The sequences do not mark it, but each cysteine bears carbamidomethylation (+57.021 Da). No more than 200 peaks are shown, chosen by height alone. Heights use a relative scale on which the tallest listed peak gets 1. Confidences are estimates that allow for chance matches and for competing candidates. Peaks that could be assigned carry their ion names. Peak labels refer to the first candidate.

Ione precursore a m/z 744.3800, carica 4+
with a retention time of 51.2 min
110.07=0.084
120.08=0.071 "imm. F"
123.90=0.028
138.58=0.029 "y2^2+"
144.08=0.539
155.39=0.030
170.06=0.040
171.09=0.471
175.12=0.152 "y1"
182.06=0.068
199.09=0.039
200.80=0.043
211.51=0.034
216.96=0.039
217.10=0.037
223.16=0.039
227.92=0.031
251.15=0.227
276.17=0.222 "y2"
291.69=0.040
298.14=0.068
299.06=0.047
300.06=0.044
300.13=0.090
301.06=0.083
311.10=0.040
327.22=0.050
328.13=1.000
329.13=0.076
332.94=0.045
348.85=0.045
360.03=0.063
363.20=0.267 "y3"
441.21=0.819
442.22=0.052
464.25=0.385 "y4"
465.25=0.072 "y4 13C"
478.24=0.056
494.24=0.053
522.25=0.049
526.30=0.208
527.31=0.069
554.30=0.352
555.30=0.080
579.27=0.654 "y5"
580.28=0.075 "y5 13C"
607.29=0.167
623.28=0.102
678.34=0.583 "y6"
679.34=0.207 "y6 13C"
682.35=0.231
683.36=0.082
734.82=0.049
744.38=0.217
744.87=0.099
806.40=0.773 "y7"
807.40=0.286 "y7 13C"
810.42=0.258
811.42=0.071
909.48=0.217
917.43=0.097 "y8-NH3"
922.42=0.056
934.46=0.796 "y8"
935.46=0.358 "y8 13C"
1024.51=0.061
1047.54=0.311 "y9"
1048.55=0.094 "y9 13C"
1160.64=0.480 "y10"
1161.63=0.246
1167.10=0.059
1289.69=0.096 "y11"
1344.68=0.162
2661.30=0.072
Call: [Acetyl]-FLEQQNQVLQTKWELLQQVDTSTR
Est. probability: 0.90
Molecular formula: C131H208N36O43
Calculated mass: 2973.5196 Da
Mass error: -9.6 ppm
Backbone bonds with an ion: 11 of 23
Protein match: Keratin, type II cytoskeletal 1 (KRT1, P04264)
Measured neutral mass: 2973.491 Da
Order not shown by the fragments: F1-W13

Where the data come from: The sample originates from Homo sapiens. The digesting enzyme was trypsin. Peptides were fragmented with HCD.